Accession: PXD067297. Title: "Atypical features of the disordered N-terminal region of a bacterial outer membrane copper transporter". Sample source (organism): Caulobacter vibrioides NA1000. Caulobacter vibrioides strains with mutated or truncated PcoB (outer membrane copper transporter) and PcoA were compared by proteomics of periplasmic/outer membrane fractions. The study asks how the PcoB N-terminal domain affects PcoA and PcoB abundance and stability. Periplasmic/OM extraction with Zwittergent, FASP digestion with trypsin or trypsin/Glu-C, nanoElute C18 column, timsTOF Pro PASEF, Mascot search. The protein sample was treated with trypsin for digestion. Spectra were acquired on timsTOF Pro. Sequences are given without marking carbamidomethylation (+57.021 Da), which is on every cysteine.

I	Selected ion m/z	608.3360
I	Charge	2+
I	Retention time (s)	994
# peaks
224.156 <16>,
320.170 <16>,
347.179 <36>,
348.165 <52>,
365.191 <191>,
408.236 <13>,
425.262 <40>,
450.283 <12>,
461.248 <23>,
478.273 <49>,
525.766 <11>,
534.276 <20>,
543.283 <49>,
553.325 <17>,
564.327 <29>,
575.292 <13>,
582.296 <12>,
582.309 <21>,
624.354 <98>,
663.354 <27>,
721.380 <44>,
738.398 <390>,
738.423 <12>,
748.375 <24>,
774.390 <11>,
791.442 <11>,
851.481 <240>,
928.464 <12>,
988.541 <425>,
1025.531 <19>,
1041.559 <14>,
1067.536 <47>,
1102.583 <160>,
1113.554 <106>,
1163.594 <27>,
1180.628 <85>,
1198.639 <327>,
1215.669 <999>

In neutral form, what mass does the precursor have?
Multiplying (m/z − 1.00728) by 2 gives a neutral mass of 1214.657 Da.

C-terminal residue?
Arginine, R.

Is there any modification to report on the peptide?
Negative.

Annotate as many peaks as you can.
b3-H2O = 347.179, b3-NH3 = 348.165, b3 = 365.191, y3-NH3 = 408.236, y3 = 425.262, a4 = 450.283, b4-NH3 = 461.248, b4 = 478.273, y9-NH3²⁺ = 543.283, y4 = 553.325, b5-NH3 = 575.292, y5 = 624.354, b6 = 663.354, y6-NH3 = 721.380, y6 = 738.398, b7-NH3 = 774.390, y7 = 851.481, b8 = 928.464, y8 = 988.541, b9 = 1041.559, y9 = 1102.583, precursor = 1215.669

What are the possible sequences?
LNHINAQHLR
Confidence: 0.99

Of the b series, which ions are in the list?
b3, b4, b6, b8 and b9.

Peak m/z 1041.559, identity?
Ion b9 is the peak at m/z 1041.559: the first 9 residues (LNHINAQHL), charge 1+.

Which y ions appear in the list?
y3, y4, y5, y6, y7, y8 and y9.

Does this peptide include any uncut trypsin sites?
The peptide contains none.